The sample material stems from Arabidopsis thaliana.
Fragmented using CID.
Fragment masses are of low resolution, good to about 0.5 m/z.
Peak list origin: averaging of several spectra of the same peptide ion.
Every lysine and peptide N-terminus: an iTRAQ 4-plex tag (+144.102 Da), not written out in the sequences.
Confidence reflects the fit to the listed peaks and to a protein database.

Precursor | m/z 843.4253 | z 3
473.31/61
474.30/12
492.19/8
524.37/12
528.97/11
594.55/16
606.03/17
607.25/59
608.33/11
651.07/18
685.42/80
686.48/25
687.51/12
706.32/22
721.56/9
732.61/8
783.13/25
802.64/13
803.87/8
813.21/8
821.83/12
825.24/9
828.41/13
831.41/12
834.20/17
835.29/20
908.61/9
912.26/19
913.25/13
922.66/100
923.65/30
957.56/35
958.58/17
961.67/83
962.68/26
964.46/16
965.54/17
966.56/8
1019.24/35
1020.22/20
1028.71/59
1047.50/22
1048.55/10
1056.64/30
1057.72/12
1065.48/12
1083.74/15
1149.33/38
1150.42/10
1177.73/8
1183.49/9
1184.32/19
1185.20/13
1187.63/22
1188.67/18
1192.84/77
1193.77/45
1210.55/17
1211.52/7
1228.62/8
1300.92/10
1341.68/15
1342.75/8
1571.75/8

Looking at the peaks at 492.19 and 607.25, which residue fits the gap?
Gap of 115.06 observed, consistent with residue mass 115.03 for aspartate (D).

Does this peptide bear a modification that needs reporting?
Negative.

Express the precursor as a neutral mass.
The value is 2527.254 Da, the product of (m/z − 1.00728) and 3.

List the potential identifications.
SMEDVEETYIMVKPDGIQR (prob. 99%)

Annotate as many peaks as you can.
ion	m/z
b(13)++	922.66
y(15)++	961.67
y(6)	685.42
y(4)	473.31
b(4)	607.25
b(15)++	1028.71
y(18)++	1149.33
y(7)	957.56
y(16)++	1019.24
y(8)	1056.64
y(6) M+1	686.48
y(12)++	783.13
y(9)	1187.63
b(5)	706.32
b(8)-H2O	1047.50
b(6)	835.29
y(14)++	912.26
y(9) M+1	1188.67
y(10)++	651.07
b(9)-H2O	1210.55
y(7) M+1	958.58
y(9)++	594.55
b(7)	964.46
y(17)++	1083.74
b(10)	1341.68
y(8) M+1	1057.72
y(4) M+1	474.30
b(8)	1065.48
b(4) M+1	608.33
y(8)++	528.97
b(8)-H2O M+1	1048.55
b(10) M+1	1342.75
b(3)	492.19
b(9)	1228.62
b(12)	1571.75
b(18)++	1177.73
y(11)++	732.61
b(9)-H2O M+1	1211.52